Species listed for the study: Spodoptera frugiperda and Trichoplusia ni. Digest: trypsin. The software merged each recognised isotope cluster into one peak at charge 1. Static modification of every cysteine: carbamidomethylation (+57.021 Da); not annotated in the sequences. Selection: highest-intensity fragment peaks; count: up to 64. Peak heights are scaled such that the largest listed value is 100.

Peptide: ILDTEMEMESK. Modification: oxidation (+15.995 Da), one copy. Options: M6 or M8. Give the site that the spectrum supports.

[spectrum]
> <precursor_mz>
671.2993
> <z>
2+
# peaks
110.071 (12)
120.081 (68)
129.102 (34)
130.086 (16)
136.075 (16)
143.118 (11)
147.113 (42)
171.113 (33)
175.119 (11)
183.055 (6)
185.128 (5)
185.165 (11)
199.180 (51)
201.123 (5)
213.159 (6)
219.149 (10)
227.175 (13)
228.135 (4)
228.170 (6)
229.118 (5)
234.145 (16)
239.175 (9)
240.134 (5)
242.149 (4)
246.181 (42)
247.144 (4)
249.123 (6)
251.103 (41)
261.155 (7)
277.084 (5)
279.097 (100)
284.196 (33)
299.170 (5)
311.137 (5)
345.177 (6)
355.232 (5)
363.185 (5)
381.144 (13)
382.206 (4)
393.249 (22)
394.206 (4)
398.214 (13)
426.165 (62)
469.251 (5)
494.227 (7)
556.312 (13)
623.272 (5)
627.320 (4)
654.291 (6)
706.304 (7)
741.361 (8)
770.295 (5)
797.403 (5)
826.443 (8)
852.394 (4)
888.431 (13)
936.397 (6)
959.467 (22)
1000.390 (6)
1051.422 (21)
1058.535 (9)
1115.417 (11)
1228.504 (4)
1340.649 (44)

It is on M6, making the peptide ILDTEM(ox)EMESK. Compatible with y(4) at 494.227 and y(5) at 623.272: M6. Not compatible: M8.

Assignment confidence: high
Fragment ions:
199.180 → a(2)
147.113 → y(1)
129.102 → y(1)-H2O
1051.422 → y(9)-CH4SO
130.086 → y(1)-NH3
234.145 → y(2)
227.175 → b(2)
1115.417 → y(9)
494.227 → y(4)
706.304 → y(6)-CH4SO
936.397 → y(8)-CH4SO
1000.390 → y(8)
345.177 → y(3)-H2O
363.185 → y(3)
770.295 → y(6)
623.272 → y(5)
1228.504 → y(10)